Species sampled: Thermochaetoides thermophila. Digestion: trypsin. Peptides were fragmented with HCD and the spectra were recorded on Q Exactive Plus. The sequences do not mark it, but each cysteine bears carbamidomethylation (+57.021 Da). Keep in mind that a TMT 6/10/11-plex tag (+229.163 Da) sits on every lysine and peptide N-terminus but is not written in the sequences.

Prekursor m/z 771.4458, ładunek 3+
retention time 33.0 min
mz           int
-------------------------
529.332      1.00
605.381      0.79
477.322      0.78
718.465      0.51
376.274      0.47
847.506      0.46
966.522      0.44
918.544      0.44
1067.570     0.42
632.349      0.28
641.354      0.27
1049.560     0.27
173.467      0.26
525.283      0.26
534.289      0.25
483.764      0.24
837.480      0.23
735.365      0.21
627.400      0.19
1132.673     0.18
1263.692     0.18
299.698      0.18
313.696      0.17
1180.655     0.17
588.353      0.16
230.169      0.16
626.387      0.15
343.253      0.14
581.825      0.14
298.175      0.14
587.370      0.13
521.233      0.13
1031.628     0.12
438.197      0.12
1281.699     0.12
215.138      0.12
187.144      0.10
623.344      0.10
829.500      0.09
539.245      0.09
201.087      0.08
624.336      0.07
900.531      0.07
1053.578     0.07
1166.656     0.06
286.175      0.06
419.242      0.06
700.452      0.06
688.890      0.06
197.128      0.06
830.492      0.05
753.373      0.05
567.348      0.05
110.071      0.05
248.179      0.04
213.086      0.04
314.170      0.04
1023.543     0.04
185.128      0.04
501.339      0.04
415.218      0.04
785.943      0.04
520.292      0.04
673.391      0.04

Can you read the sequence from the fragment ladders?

The precursor at m/z 771.4458, charge 3+, has a neutral mass of 2311.316 Da.

Here is the y series, read from the C-terminus and starting from water plus a proton (19.018):
y1 376.274: +357.256 = K(+229.16)
y2 477.322: +101.048 = T
y3 605.381: +128.059 = Q
y4 718.465: +113.084 = L/I
y5 847.506: +129.041 = E
y6 918.544: +71.038 = A
y7 1031.628: +113.084 = L/I
y8 1132.673: +101.045 = T
Mass difference, last y ion to MH+: 1179.65 = unidentified residues

b series, N-terminal residue first, counted from a proton (1.007):
b1 343.253: +342.246 = L/I with the terminal +229.16
b2 529.332: +186.079 = W
b3 626.387: +97.055 = P
b5 837.480: +211.093 = a gap that may be N + P (this step gives no order)
b6 966.522: +129.042 = E
b7 1067.570: +101.048 = T
b8 1180.655: +113.085 = L/I
b9 1281.699: +101.044 = T

These singly charged ions give only part of the sequence: LWP{211.093}ETLTLAELQTK. Each L may be isoleucine.

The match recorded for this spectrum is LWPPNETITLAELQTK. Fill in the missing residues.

211.093 = PN (calculated 211.096)
Calculated mass 2311.319 Da; observed 2311.316 Da.

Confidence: very high, 99%
Ions assigned:
m/z 376.274: y1 +K
m/z 477.322: y2 +T
m/z 605.381: y3 +Q
m/z 718.465: y4 +L
m/z 847.506: y5 +E
m/z 918.544: y6 +A
m/z 1031.628: y7 +L
m/z 1132.673: y8 +T
m/z 343.253: b1 +L
m/z 529.332: b2 +W
m/z 626.387: b3 +P
m/z 837.480: b5 +PN
m/z 966.522: b6 +E
m/z 1067.570: b7 +T
m/z 1180.655: b8 +I
m/z 1281.699: b9 +T
m/z 587.370: y3-18
m/z 588.353: y3-17
m/z 700.452: y4-18
m/z 829.500: y5-18
m/z 900.531: y6-18
m/z 1049.560: b7-18
m/z 1263.692: b9-18
m/z 501.339: a2
m/z 185.128: internal LA
m/z 187.144: internal TI-28
m/z 197.128: internal TI-18
m/z 201.087: internal AE
m/z 215.138: internal TI
m/z 286.175: internal TLA
m/z 314.170: internal LAE
m/z 415.218: internal TLAE
m/z 438.197: internal PPNE
m/z 539.245: internal PPNET
m/z 230.169: whole tag